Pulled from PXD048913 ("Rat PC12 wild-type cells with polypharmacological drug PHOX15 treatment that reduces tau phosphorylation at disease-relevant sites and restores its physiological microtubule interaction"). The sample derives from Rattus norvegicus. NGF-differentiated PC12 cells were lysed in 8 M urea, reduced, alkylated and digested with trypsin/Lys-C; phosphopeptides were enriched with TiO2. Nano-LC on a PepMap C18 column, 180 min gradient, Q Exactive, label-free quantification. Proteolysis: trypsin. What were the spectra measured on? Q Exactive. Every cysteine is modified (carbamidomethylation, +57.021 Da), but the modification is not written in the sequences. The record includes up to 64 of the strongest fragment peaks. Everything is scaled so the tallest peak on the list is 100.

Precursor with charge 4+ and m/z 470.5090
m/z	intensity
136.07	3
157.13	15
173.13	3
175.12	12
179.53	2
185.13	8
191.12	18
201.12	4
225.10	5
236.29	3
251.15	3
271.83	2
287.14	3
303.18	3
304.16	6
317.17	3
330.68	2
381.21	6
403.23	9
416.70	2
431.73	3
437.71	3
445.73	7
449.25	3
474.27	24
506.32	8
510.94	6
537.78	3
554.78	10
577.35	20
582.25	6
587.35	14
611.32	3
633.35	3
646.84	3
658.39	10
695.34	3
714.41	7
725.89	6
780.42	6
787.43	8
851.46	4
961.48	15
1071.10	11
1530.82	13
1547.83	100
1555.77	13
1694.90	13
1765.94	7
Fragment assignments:
175.12 → y1 +R
304.16 → y2 +E
403.23 → y3 +V
474.27 → y4 +A
587.35 → y5 +L
658.39 → y6 +A
787.43 → y7 +E
725.89 → y12++
1547.83 → y13 +P
1694.90 → y14 +F
1765.94 → y15 +A
185.13 → b2 +IA
611.32 → b10++
646.84 → b11++ +A
287.14 → y2-NH3
449.25 → y8-H2O++
1530.82 → y13-NH3
157.13 → a2
633.35 → PLREH internal
Peptide matches:
1) IAFPLREHQEALAVER (secure, 99%)
PTMs: none
Calculated monoisotopic mass: 1878.0112 Da
Intensity explained: 59%
From protein: Lon protease homolog, mitochondrial (Lonp1, Q924S5)
Location: 935-950
Precursor neutral mass: 1878.007 Da
Stretches of unproven order: L5-Q9
Likely also present: HSIEDIHAFAIR [z=3] - b2 225.10, y5 577.35, b5 582.25, b6 695.34, y6 714.41